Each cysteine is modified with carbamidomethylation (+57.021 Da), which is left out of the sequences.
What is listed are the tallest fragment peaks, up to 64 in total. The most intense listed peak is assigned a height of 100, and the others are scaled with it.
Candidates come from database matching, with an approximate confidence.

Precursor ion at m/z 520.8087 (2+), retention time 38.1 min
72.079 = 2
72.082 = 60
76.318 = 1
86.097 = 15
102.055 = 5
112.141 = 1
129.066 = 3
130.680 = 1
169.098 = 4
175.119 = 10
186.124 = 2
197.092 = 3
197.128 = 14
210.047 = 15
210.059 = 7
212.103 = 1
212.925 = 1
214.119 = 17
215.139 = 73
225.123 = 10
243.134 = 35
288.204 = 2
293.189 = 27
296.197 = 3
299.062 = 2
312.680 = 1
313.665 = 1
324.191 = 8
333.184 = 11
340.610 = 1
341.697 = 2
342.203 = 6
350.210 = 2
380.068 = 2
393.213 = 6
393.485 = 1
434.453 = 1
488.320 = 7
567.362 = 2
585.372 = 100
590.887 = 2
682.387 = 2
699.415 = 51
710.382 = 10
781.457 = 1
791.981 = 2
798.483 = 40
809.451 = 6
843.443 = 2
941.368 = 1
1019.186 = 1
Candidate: EIVNPSIIR, very high, 99%
PTMs: none
Theoretical neutral mass: 1039.6026 Da
Precursor mass error: +0.2 ppm
Measured neutral mass: 1039.603 Da
Assignments:
imm(V) 72.082
imm(L/I) 86.097
a1 102.055
y1 175.119
VN-CO internal 186.124
NP internal 212.103
VN internal 214.119
a2 215.139
b2-H2O 225.123
b2 243.134
y2 288.204
y5 2+ 293.189
b3-H2O 324.191
y6-NH3 2+ 341.697
b3 342.203
y6 2+ 350.210
y4 488.320
y5-H2O 567.362
y5 585.372
y6-NH3 682.387
y6 699.415
y7-NH3 781.457
y7 798.483

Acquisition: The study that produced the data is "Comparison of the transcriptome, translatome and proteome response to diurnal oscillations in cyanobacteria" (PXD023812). The sample was sourced from Synechocystis sp. PCC 6803 substr. GT-I. Experimental condition: strain: PCC 6803 substrain GT-I; material: cells; medium: BG-11; setting: turbidostat photobioreactor, artificial day-night light regime, 7% CO2. The proteins were cleaved with trypsin. These are HCD spectra acquired on Q Exactive HF.